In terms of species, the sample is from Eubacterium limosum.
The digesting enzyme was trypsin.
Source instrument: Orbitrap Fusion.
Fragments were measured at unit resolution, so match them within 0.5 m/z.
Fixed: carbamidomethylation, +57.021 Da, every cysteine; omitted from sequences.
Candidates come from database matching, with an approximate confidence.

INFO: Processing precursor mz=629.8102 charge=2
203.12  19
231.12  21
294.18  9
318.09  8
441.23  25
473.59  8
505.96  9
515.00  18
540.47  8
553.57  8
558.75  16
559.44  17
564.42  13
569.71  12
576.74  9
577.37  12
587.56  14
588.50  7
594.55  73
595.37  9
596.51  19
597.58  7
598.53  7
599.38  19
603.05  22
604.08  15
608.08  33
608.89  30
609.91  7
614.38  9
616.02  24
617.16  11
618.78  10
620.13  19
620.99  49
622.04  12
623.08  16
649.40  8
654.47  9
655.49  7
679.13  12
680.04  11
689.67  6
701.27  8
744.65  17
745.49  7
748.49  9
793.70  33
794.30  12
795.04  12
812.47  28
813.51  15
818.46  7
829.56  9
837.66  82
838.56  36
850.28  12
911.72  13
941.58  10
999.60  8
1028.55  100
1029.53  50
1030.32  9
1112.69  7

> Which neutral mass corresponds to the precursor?
It comes to 1257.606 Da, via (m/z − 1.00728) × 2.

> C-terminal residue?
Lysine, K.

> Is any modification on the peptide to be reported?
No, none.

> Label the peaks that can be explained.
203.12 a2+, 231.12 b2+, 294.18 y2+, 318.09 b3+, 441.23 y3+, 515.00 y9++, 540.47 y4+, 564.42 y10++, 614.38 b6-H2O+, 620.99 prec-H2O++, 701.27 b7-H2O+, 812.47 y7+, 813.51 y7+ iso1, 818.46 b8+, 941.58 y8+, 1028.55 y9+, 1029.53 y9+ iso1, 1112.69 b10+

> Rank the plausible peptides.
* MVSEGQSVFFK: firm